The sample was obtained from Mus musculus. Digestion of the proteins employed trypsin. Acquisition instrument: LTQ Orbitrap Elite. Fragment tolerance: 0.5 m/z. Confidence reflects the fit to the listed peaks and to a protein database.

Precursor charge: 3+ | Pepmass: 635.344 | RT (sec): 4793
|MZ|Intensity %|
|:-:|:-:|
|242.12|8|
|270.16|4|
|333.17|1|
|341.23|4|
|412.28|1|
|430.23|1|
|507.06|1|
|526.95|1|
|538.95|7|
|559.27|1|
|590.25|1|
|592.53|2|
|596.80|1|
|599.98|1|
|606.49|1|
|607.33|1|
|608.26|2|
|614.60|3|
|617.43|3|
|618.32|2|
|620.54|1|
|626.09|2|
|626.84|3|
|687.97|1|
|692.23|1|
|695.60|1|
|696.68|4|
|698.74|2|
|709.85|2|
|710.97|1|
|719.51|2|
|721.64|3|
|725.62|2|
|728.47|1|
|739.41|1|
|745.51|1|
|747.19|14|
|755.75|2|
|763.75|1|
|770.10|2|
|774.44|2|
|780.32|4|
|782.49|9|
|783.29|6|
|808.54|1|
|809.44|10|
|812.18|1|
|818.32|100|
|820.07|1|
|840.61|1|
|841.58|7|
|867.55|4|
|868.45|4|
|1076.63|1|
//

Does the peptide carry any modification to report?
Yes. Modification(s): carbamidomethylation on the N-terminus.

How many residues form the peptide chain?
Peptide length = 16 residues.

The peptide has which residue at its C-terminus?
K, that is, lysine.

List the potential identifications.
(+57.02)-IVAATLSDPELFKEWK (85%)

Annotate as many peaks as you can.
818.32 y14++; 747.19 y12++; 782.49 y13++; 242.12 a2+; 538.95 y8++; 867.55 y15++; 696.68 y11++; 270.16 b2+; 341.23 b3+; 608.26 b6-H2O+

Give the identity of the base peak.
The peak at m/z 818.32 belongs to y14++, i.e. the last 14 residues (AATLSDPELFKEWK), charge 2+.

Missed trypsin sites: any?
Yes, 1; the enzyme did not cut after K13.